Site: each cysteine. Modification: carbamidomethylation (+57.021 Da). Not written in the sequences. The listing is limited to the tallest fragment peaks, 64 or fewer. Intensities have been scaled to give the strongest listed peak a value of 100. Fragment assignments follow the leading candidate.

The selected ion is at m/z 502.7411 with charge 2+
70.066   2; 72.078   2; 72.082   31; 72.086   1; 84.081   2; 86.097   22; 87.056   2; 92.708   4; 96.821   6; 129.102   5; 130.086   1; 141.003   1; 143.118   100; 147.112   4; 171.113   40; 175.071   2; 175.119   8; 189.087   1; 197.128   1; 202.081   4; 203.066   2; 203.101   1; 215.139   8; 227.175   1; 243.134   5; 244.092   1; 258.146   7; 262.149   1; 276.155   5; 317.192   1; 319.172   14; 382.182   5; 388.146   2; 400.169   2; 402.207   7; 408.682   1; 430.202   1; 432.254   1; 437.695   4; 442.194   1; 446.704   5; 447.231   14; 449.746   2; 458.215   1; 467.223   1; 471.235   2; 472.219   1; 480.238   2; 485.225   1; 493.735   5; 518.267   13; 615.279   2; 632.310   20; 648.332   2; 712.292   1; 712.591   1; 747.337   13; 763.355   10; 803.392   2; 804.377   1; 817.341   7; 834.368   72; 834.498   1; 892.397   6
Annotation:
mz,ion
175.119,y1 +R
262.149,y2 +S
319.172,y3 +G
447.231,y4 +Q
518.267,y5 +A
632.310,y6 +N
747.337,y7 +D
834.368,y8 +S
467.223,y9++ +V
171.113,b2 +AV
258.146,b3 +S
430.202,y4-NH3
615.279,y6-NH3
817.341,y8-NH3
408.682,y8-H2O++
458.215,y9-H2O++
143.118,a2
493.735,prec-H2O++
175.071,int SD-CO
203.066,int SD
388.146,int SDNA
72.082,immonium V
87.056,immonium N
Suggested sequence: AVSDNAQGSR
ID confidence: 99%
Mods: none; Chemical formula: C38H65N15O17; Mass error: -0.6 ppm; Intensity explained: 72%; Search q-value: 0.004; Observed mass: 1003.468 Da; Cleavage: one end was not made by the enzyme; Residues the ladder does not order: none

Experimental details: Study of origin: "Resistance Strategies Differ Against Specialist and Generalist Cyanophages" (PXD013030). Sample conditions: organism: Synechococcus; treatment: uninfected. The proteins underwent trypsin digestion. Fragmentation: HCD; instrument: Q Exactive.